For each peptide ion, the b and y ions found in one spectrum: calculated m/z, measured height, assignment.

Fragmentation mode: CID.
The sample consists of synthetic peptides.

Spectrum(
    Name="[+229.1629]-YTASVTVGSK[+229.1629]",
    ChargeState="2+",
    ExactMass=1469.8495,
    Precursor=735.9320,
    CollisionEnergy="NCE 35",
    mz=np.array([720.445, 520.329, 1078.631, 977.583, 852.466, 393.234, 906.546, 619.398, 565.318, 652.350, 376.276, 494.281, 751.419, 951.535, 463.308, 819.514, 1008.556, 1095.588, 489.295, 539.819]),
    h=np.array([100, 94, 61, 49, 47, 46, 46, 40, 36, 33, 31, 31, 30, 30, 21, 20, 14, 14, 3, 3]),
    ion=["y5", "y3", "y9", "y8", "b6", "b1", "y7", "y4", "b3", "b4", "y1", "b2", "b5", "b7", "y2", "y6", "b8", "b9", "y8²⁺", "y9²⁺"]
)

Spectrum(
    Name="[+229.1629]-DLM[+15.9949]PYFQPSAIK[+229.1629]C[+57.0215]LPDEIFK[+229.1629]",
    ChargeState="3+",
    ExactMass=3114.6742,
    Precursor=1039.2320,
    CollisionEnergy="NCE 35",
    mz=np.array([1256.190, 988.568, 977.551, 1176.113, 765.471, 1070.073, 458.281, 605.317, 804.465, 933.515, 1012.501, 1013.531, 1140.560, 1250.665, 1297.176, 1329.707, 1370.710, 345.197, 523.344, 636.428, 861.007, 896.526, 1090.635, 1126.132, 1240.634, 1386.250]),
    h=np.array([100, 58, 50, 42, 33, 25, 17, 17, 17, 17, 17, 17, 17, 17, 17, 17, 17, 8, 8, 8, 8, 8, 8, 8, 8, 8]),
    ion=["y17²⁺", "y13²⁺", "y6", "b16²⁺", "y4", "b14²⁺", "b2", "b3", "y9²⁺", "b12²⁺", "b6", "b13²⁺", "b7", "y8", "b18²⁺", "y18²⁺", "b19²⁺", "b1", "y2", "y3", "y10²⁺", "y11²⁺", "y7", "y15²⁺", "b17²⁺", "y19²⁺"]
)

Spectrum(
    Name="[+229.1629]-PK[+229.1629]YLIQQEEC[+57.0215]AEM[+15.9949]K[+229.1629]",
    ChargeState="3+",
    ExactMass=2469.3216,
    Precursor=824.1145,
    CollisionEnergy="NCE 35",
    mz=np.array([729.940, 794.461, 665.418, 974.516, 601.389, 874.476, 909.995, 537.360, 480.818, 1073.712, 376.276, 523.311, 883.422, 960.628, 1012.464, 652.354, 723.391, 424.276, 1141.507, 1201.771, 1048.034, 847.544, 1269.565, 342.744, 684.481, 1329.829, 1397.624, 1458.872]),
    h=np.array([100, 79, 71, 71, 62, 58, 50, 33, 29, 29, 25, 25, 25, 25, 25, 21, 21, 17, 17, 17, 12, 8, 8, 4, 4, 4, 4, 4]),
    ion=["b8²⁺", "b9²⁺", "b7²⁺", "b12²⁺", "b6²⁺", "b10²⁺", "b11²⁺", "b5²⁺", "b4²⁺", "b5", "y1", "y2", "y5", "b4", "y6", "y3", "y4", "b3²⁺", "y7", "b6", "b13²⁺", "b3", "y8", "b2²⁺", "b2", "b7", "y9", "b8"]
)

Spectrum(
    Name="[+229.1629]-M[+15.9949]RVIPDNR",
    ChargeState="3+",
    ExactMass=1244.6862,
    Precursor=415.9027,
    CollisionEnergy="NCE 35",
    mz=np.array([479.273, 289.162, 404.189, 175.119, 373.233, 377.206, 536.295, 501.242, 251.124, 357.201, 435.251, 316.691, 267.157, 421.760, 533.307, 614.326, 202.598, 632.375, 745.459]),
    h=np.array([100, 55, 39, 17, 14, 14, 13, 11, 8, 6, 5, 4, 3, 3, 2, 2, 1, 1, 1]),
    ion=["b6²⁺", "y2", "y3", "y1", "b4²⁺", "b1", "b7²⁺", "y4", "y4²⁺", "y6²⁺", "y7²⁺", "b3²⁺", "b2²⁺", "b5²⁺", "b2", "y5", "y3²⁺", "b3", "b4"]
)

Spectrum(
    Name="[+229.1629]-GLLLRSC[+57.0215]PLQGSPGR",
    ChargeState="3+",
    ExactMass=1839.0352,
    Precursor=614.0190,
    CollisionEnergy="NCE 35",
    mz=np.array([756.432, 833.469, 811.442, 607.807, 684.405, 712.916, 473.247, 513.360, 601.305, 515.307, 626.444, 391.776, 1058.505, 714.389, 777.433, 400.276, 620.376, 720.891, 804.958, 329.193, 563.834, 971.473, 287.192, 406.225, 416.225, 486.240, 529.756, 435.292, 664.349, 175.119, 301.156, 782.545, 1029.608, 869.577]),
    h=np.array([100, 69, 64, 55, 51, 47, 45, 38, 36, 35, 25, 18, 18, 16, 16, 15, 15, 15, 15, 13, 11, 9, 7, 7, 7, 7, 7, 5, 5, 4, 4, 4, 4, 2]),
    ion=["b12²⁺", "b14²⁺", "y8", "y11²⁺", "b10²⁺", "b11²⁺", "y5", "b3", "y6", "b7²⁺", "b4", "b5²⁺", "y10", "y7", "y14²⁺", "b2", "b9²⁺", "y13²⁺", "b13²⁺", "y3", "b8²⁺", "y9", "b1", "y8²⁺", "y4", "y9²⁺", "y10²⁺", "b6²⁺", "y12²⁺", "y1", "y6²⁺", "b5", "b7", "b6"]
)

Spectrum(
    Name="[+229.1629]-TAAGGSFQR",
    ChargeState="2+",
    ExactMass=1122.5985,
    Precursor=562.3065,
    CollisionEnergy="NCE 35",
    mz=np.array([793.395, 674.367, 473.292, 530.314, 949.494, 722.358, 651.321, 821.435, 402.255, 331.218, 587.335, 175.119, 303.178, 594.299, 537.278, 269.143, 450.246, 397.201]),
    h=np.array([100, 96, 72, 62, 62, 55, 53, 50, 48, 46, 33, 25, 23, 11, 10, 8, 5, 1]),
    ion=["y8", "b6", "b3", "b4", "b8", "y7", "y6", "b7", "b2", "b1", "b5", "y1", "y2", "y5", "y4", "y4²⁺", "y3", "y8²⁺"]
)

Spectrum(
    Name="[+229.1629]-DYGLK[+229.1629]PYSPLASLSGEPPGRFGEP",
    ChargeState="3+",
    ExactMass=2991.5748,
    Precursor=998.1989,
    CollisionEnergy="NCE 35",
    mz=np.array([1069.083, 856.431, 832.477, 875.993, 691.890, 796.958, 976.051, 1129.527, 1035.624, 518.316, 1042.495, 759.378, 849.428, 932.535, 1117.609, 1329.643, 648.374, 678.366, 1324.700, 1610.817, 1382.772, 1400.680, 1242.611, 345.197, 1004.561, 662.326, 740.416, 979.486, 1272.697, 1439.263, 565.282, 1158.115, 1295.740, 1957.965, 428.719, 508.260, 566.842, 1214.657, 1592.909, 1697.849, 757.386, 805.912, 985.474, 1132.677, 1194.646, 1346.231, 1513.765]),
    h=np.array([100, 73, 28, 28, 22, 22, 21, 19, 15, 14, 13, 11, 10, 10, 10, 10, 9, 9, 9, 8, 7, 7, 6, 5, 5, 4, 4, 4, 4, 4, 3, 3, 3, 3, 2, 2, 2, 2, 2, 2, 1, 1, 1, 1, 1, 1, 1]),
    ion=["b16²⁺", "y8", "b11²⁺", "b12²⁺", "b8²⁺", "b10²⁺", "b14²⁺", "y11", "b5", "b5²⁺", "y10", "y7", "y17²⁺", "b13²⁺", "b17²⁺", "y13", "b7²⁺", "b4", "y23²⁺", "y16", "b8", "y14", "y12", "b1", "b15²⁺", "y6", "b9²⁺", "y19²⁺", "b20²⁺", "b23²⁺", "b3", "y20²⁺", "b7", "y19", "y8²⁺", "b2", "b6²⁺", "y21²⁺", "b10", "y17", "y15²⁺", "y16²⁺", "y9", "b6", "b19²⁺", "b21²⁺", "y15"]
)

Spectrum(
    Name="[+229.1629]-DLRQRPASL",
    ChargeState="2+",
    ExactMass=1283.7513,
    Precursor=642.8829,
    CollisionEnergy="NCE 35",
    mz=np.array([470.788, 577.336, 414.246, 345.197, 940.569, 449.775, 671.383, 543.325, 387.224, 533.820, 614.382, 827.485, 898.542]),
    h=np.array([100, 19, 16, 11, 10, 9, 4, 3, 2, 2, 2, 2, 2]),
    ion=["y8²⁺", "b8²⁺", "y7²⁺", "b1", "y8", "b5²⁺", "y6", "y5", "y4", "b7²⁺", "b3", "y7", "b5"]
)

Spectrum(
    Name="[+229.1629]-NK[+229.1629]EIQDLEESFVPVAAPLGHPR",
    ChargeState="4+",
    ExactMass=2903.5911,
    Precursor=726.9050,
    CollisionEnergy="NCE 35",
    mz=np.array([946.014, 1014.584, 676.389, 507.796, 896.480, 818.463, 822.946, 338.866, 650.387, 747.426, 779.430, 714.909, 593.845, 466.252, 878.483, 917.532, 701.471, 1115.112, 536.332, 557.330, 579.336, 1044.075, 409.735, 472.302, 1079.593, 272.172, 374.217, 692.369, 415.760, 611.988, 674.380, 854.469, 859.965, 910.834, 1113.653, 459.269, 535.951, 654.674, 830.514, 917.478, 943.598]),
    h=np.array([100, 71, 59, 52, 44, 23, 22, 19, 17, 17, 14, 12, 9, 8, 8, 7, 6, 6, 5, 5, 5, 5, 4, 4, 4, 3, 3, 3, 2, 2, 2, 2, 2, 2, 2, 1, 1, 1, 1, 1, 1]),
    ion=["b12²⁺", "y10", "y6", "y10²⁺", "b11²⁺", "y8", "b10²⁺", "y10³⁺", "b7²⁺", "y7", "b9²⁺", "b8²⁺", "b6²⁺", "y4", "b20³⁺", "y9", "b2", "b16²⁺", "b5²⁺", "y11²⁺", "y5", "b14²⁺", "y8²⁺", "b4²⁺", "b15²⁺", "y2", "y7²⁺", "y19³⁺", "b3²⁺", "y17³⁺", "y13²⁺", "y21³⁺", "y16²⁺", "b21³⁺", "y11", "y9²⁺", "y15³⁺", "y18³⁺", "b3", "y17²⁺", "b4"]
)

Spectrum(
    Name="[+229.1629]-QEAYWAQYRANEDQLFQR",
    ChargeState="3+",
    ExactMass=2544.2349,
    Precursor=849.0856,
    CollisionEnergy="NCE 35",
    mz=np.array([927.934, 691.389, 991.963, 1029.993, 1048.505, 1186.069, 721.372, 1094.514, 806.416, 1049.501, 713.359, 870.421, 978.488, 1122.040, 487.271, 907.451, 1120.538, 558.308, 994.474, 1106.547, 358.229, 912.942, 720.355, 805.899, 819.903, 450.246, 563.330, 748.878, 784.384, 935.458, 1269.610, 303.178, 638.823]),
    h=np.array([100, 45, 19, 16, 16, 14, 13, 13, 11, 10, 9, 9, 8, 8, 7, 7, 7, 6, 5, 5, 4, 4, 3, 3, 3, 2, 2, 2, 2, 2, 2, 1, 1]),
    ion=["b13²⁺", "y5", "b14²⁺", "y16²⁺", "b15²⁺", "b17²⁺", "b4", "y17²⁺", "y6", "y8", "b9²⁺", "b12²⁺", "b6", "b16²⁺", "b2", "b5", "y9", "b3", "y15²⁺", "b7", "b1", "y14²⁺", "y11²⁺", "b11²⁺", "y13²⁺", "y3", "y4", "b10²⁺", "y12²⁺", "y7", "b8", "y2", "y10²⁺"]
)

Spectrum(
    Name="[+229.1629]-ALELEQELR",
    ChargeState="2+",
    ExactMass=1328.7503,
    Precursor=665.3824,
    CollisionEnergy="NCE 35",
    mz=np.array([1042.562, 785.461, 543.334, 545.304, 787.431, 1029.557, 288.203, 1155.646, 301.207, 916.473, 913.519, 414.291, 273.156, 674.347, 515.282, 417.246]),
    h=np.array([100, 99, 86, 66, 63, 48, 43, 34, 32, 32, 28, 26, 14, 10, 9, 5]),
    ion=["b7", "b5", "b3", "y4", "y6", "y8", "y2", "b8", "b1", "y7", "b6", "b2", "y4²⁺", "y5", "y8²⁺", "y3"]
)

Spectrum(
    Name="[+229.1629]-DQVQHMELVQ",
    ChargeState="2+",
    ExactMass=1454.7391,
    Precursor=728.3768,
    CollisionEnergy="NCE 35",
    mz=np.array([605.808, 655.342, 549.266, 484.745, 419.224, 700.383, 837.442, 968.482, 1097.525, 572.324, 756.371, 1210.609, 345.197, 473.256, 619.312]),
    h=np.array([100, 54, 47, 7, 6, 6, 5, 4, 3, 2, 2, 2, 1, 1, 1]),
    ion=["b8²⁺", "b9²⁺", "b7²⁺", "b6²⁺", "b5²⁺", "b4", "b5", "b6", "b7", "b3", "y6", "b8", "b1", "b2", "y5"]
)

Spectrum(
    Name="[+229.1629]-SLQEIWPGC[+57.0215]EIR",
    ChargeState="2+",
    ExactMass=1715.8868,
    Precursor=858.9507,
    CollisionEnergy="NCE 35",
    mz=np.array([800.472, 731.350, 986.551, 687.387, 917.430, 1030.514, 558.345, 1159.556, 1429.698, 1287.615, 288.203, 317.202, 430.286, 634.298, 1400.699, 644.311, 1542.782, 417.246, 1140.625, 1300.656, 577.276, 1083.604, 700.853]),
    h=np.array([100, 99, 85, 81, 57, 39, 26, 22, 17, 16, 14, 14, 12, 11, 11, 10, 6, 3, 3, 3, 2, 2, 1]),
    ion=["b5", "y6", "b6", "b4", "y7", "y8", "b3", "y9", "b10", "y10", "y2", "b1", "b2", "y5", "y11", "y10²⁺", "b11", "y3", "b8", "b9", "y4", "b7", "y11²⁺"]
)

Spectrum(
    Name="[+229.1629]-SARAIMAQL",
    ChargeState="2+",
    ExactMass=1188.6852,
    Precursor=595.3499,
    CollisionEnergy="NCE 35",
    mz=np.array([529.803, 465.773, 930.539, 430.255, 859.502, 728.462, 364.734, 544.340, 331.198, 873.497, 260.160, 575.322, 1058.598, 308.192, 317.202, 388.239, 615.378, 462.238, 802.460]),
    h=np.array([100, 21, 17, 13, 9, 6, 5, 5, 4, 4, 3, 3, 3, 2, 2, 2, 2, 1, 1]),
    ion=["b8²⁺", "b7²⁺", "b7", "b6²⁺", "b6", "b5", "b5²⁺", "b3", "y3", "y8", "y2", "y5", "b8", "b4²⁺", "b1", "b2", "b4", "y4", "y7"]
)